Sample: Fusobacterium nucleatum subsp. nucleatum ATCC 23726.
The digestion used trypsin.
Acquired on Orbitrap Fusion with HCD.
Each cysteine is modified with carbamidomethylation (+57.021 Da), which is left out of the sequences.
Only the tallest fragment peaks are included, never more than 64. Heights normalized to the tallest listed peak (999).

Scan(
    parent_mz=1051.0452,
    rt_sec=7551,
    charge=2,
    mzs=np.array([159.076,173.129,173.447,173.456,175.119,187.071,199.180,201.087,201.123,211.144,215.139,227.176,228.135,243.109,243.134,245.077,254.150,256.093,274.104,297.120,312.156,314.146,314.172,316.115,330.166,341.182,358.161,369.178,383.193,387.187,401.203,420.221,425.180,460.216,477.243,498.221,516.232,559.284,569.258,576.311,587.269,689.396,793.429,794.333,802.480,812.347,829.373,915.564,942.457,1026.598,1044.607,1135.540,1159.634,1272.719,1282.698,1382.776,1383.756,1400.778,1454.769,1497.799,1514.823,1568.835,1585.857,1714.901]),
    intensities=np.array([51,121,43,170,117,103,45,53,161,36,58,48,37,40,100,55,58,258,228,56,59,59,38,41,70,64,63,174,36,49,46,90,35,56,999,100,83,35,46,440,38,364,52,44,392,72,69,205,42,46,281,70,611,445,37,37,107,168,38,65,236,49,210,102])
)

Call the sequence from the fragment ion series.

The precursor sits at m/z 1051.0452 with charge 2+, so the neutral mass is 2100.076 Da.

For the y series, read from the C-terminus and start from water plus a proton (19.018):
y1 175.119: +156.101 = R
y 420.221: +245.102 = a mass that would fit M + N
y 477.243: +57.022 = G
y 576.311: +99.068 = V
y 689.396: +113.085 = L/I
y 802.480: +113.084 = L/I
y 915.564: +113.084 = L/I
y 1044.607: +129.043 = E
y 1159.634: +115.027 = D
y 1272.719: +113.085 = L/I
y 1400.778: +128.059 = Q
y 1514.823: +114.045 = N
y 1585.857: +71.034 = A
y 1714.901: +129.044 = E
Between the last y ion and the whole peptide (MH+): 386.18 = a gap (residues unknown)

The b-ion series, read from the N-terminus, with a start of 1.007 (one proton):
b 187.071: +186.064 = a mass that would fit W, or A + D, or E + G
b 274.104: +87.033 = S
b 387.187: +113.083 = L/I
b 516.232: +129.045 = E
b 587.269: +71.037 = A
b 829.373: +242.104 = a mass that would fit N + Q
b 942.457: +113.084 = L/I

Reading, N- to C-terminus: (186.064 Da)SLEANQLDELLLVG(245.102 Da)R (unresolved stretches are given as masses). Each L may be isoleucine.

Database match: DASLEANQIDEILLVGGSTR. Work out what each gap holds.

- DA: calculated 186.064, observed 186.064
- GST: calculated 245.101, observed 245.102
Total: 2100.070 Da calculated, 2100.076 Da from the precursor.

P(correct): 99%
Explained peaks: 159.076 a2, 173.129 internal SL-CO, 175.119 y1, 187.071 b2, 199.180 internal IL-CO, 201.087 internal EA, 201.123 internal SL, 215.139 internal LE-CO, 227.176 internal IL, 243.109 internal NQ, 243.134 internal LE, 245.077 internal DE, 256.093 b3-H2O, 274.104 b3, 312.156 internal SLE-H2O, 314.146 internal ANQ, 314.172 internal LEA, 330.166 internal SLE, 358.161 internal IDE, 369.178 b4-H2O, 387.187 b4, 401.203 internal ASLE, 420.221 y4, 460.216 y5-NH3, 477.243 y5, 498.221 b5-H2O, 516.232 b5, 559.284 y6-NH3, 569.258 b6-H2O, 576.311 y6, 587.269 b6, 689.396 y7, 793.429 y15^2, 802.480 y8, 812.347 b8-NH3, 829.373 b8, 915.564 y9, 942.457 b9, 1026.598 y10-H2O, 1044.607 y10, 1159.634 y11, 1272.719 y12, 1382.776 y13-H2O, 1383.756 y13-NH3, 1400.778 y13, 1497.799 y14-NH3, 1514.823 y14, 1568.835 y15-NH3, 1585.857 y15, 1714.901 y16